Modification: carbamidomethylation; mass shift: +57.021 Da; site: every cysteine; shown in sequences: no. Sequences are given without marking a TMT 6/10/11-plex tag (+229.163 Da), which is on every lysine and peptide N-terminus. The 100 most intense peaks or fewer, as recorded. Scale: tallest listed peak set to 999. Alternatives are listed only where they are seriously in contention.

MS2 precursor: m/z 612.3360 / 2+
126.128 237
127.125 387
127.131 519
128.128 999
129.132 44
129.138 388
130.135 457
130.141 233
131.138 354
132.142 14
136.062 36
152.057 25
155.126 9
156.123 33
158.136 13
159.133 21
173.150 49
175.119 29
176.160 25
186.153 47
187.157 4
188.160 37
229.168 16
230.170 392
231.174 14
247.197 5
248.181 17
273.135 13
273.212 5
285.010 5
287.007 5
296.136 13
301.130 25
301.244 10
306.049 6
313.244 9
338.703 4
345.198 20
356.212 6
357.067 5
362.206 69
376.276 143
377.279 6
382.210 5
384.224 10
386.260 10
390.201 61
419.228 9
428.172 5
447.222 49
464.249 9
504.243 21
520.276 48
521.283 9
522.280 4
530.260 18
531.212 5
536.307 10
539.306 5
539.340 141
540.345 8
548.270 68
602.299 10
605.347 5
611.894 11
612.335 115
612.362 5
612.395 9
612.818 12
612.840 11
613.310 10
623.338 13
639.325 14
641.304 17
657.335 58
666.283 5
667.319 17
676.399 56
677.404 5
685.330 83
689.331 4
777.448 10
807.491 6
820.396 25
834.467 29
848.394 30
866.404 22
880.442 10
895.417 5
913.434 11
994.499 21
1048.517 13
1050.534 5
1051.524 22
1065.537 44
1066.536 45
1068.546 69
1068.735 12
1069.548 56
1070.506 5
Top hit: CGGWSAK
Reliability: 90%
Modifications: only the fixed ones
Molecular formula: C48[13C]8H88N12[15N]2O14S
Intensity explained: 75%
Bonds covered: 4 of 6
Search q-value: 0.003
Taxon: Mus musculus
Measured neutral mass: 1222.657 Da
Order not fixed by the main ion series: W4-A6
Peak assignments: y1 (376.276), y5 (777.448), y6 (834.467), b1 (390.201), b2 (447.222), b3 (504.243), b6 (848.394), a1 (362.206), a2 (419.228), a6 (820.396), precursor^2 (612.335), whole tag (230.170), tag reporter (126.128), tag reporter (127.125), tag reporter (127.131), tag reporter (128.128), tag reporter (129.132), tag reporter (129.138), tag reporter (130.135), tag reporter (130.141), tag reporter (131.138), tag reporter isotope (132.142), whole tag isotope (231.174), y1 isotope (377.279)

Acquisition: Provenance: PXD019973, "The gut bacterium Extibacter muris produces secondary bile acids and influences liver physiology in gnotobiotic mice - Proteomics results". Sampled organism(s): Mus musculus. Recorded for this sample: material: liver. The proteins underwent trypsin digestion. Data were collected on Q Exactive HF.